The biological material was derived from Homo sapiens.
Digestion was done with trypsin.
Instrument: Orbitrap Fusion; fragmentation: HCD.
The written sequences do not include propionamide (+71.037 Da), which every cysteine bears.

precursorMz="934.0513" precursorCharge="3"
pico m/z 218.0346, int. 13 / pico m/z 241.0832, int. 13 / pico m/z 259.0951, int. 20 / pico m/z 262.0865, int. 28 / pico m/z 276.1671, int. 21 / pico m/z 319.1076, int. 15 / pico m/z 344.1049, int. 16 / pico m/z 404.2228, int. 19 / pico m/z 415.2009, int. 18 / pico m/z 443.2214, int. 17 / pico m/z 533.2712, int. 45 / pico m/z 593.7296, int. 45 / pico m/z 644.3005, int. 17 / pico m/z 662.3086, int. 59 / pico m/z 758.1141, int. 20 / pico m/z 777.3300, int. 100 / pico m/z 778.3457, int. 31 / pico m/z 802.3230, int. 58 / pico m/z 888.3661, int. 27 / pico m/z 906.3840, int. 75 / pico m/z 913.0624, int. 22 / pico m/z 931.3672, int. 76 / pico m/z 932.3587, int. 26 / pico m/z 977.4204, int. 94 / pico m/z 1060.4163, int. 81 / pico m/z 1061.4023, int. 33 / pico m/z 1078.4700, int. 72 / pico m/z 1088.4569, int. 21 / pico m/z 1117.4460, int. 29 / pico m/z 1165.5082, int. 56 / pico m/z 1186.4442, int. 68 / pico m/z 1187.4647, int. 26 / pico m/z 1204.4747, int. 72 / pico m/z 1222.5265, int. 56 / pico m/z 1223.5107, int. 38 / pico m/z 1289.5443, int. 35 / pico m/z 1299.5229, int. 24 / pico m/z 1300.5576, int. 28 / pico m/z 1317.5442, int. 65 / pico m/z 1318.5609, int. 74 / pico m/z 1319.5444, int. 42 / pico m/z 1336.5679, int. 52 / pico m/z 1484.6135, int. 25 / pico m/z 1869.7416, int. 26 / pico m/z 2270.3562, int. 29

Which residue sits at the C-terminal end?
Arginine, symbol R.

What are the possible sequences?
REEEEEEEGSIM[Oxidation]NGSTAEDEEQTR
Confidence: near certain

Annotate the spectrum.
241.0832 = internal EE-H2O | 259.0951 = internal EE | 262.0865 = internal M[Oxidation]N | 276.1671 = y(2) | 319.1076 = internal M[Oxidation]NG | 404.2228 = y(3) | 415.2009 = b(3) | 533.2712 = y(4) | 593.7296 = b(10)-H2O++ | 644.3005 = y(5)-H2O | 662.3086 = y(5) | 777.3300 = y(6) | 802.3230 = b(6) | 888.3661 = y(7)-H2O | 906.3840 = y(7) | 931.3672 = b(7) | 977.4204 = y(8) | 1060.4163 = b(8) | 1061.4023 = b(19)-NH3++ | 1078.4700 = y(9) | 1117.4460 = b(9) | 1165.5082 = y(10) | 1186.4442 = b(10)-H2O | 1204.4747 = b(10) | 1222.5265 = y(11) | 1299.5229 = b(11)-H2O | 1317.5442 = b(11) | 1318.5609 = y(12)-H2O | 1319.5444 = y(12)-NH3 | 1336.5679 = y(12) | 1869.7416 = y(17)

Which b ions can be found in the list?
b3, b6, b7, b8, b9, b10 and b11.